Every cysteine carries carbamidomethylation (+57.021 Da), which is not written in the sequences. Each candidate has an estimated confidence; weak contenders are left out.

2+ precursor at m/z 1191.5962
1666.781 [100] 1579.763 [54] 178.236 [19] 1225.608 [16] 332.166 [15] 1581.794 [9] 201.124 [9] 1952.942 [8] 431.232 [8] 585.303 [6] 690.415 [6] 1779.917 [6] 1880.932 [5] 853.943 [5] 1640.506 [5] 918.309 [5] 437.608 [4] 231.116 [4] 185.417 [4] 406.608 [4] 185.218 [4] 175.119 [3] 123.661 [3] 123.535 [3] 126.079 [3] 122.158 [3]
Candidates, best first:
  TVMVATISPAADNYEETLSTLR (prob. 90%)
Monoisotopic mass: 2381.1784 Da; Backbone bonds with an ion: 9 of 21; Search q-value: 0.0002; Measured neutral mass: 2381.178 Da
Fragment annotation: 175.119 = y1, 201.124 = b2, 231.116 = internal-VM, 332.166 = b3, 431.232 = b4, 585.303 = b6-H2O, 690.415 = y6, 1225.608 = y10, 1579.763 = y14, 1666.781 = y15, 1880.932 = y17

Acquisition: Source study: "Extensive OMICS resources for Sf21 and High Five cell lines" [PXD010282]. Organisms in this study: Spodoptera frugiperda and Trichoplusia ni. The peptides result from digestion with trypsin. Where isotope peaks gave a fragment's charge, it was converted to its singly charged m/z.